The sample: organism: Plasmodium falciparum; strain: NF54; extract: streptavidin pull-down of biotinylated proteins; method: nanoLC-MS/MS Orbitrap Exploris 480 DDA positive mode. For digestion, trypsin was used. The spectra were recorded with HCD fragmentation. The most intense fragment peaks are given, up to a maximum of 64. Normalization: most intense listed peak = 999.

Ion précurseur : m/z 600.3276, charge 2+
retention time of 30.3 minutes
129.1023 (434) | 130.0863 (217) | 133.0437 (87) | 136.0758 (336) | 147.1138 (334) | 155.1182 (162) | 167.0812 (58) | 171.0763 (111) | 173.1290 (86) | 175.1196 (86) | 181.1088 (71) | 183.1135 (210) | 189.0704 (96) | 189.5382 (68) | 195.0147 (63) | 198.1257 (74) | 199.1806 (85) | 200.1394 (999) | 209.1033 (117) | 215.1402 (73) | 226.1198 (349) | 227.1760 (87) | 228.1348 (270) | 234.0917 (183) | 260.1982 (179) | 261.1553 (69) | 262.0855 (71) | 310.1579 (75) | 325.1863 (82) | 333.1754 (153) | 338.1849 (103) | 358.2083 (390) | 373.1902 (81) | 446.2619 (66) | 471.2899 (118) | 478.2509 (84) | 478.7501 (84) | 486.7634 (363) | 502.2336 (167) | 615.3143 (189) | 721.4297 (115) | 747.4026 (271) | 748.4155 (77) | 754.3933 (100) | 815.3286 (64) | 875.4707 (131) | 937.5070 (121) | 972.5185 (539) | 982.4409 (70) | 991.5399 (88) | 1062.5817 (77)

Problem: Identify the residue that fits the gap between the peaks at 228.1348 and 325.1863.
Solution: Gap 97.0515: proline (P), residue mass 97.0528.

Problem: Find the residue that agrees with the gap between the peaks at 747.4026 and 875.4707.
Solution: The gap is 128.0681, which matches glutamine (Q), residue mass 128.0586.

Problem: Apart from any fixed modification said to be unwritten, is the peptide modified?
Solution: No, nothing to report.

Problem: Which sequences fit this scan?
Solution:
1. NLPQFELPNK (99%)

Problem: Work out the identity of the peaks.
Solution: 129.10: y1-H2O; 130.09: y1-NH3; 147.11: y1; 198.13: internal PQ-CO; 200.14: a2; 226.12: internal PQ; 228.13: b2; 261.16: y2; 325.19: b3; 358.21: y3; 373.19: internal PQF; 471.29: y4; 478.25: y8-NH3^2+; 478.75: y8-NH3^2+ isotope; 486.76: y8^2+; 502.23: internal PQFE; 615.31: internal PQFEL; 747.40: y6; 875.47: y7; 972.52: y8

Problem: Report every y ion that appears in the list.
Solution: y1, y2, y3, y4, y6, y7 and y8.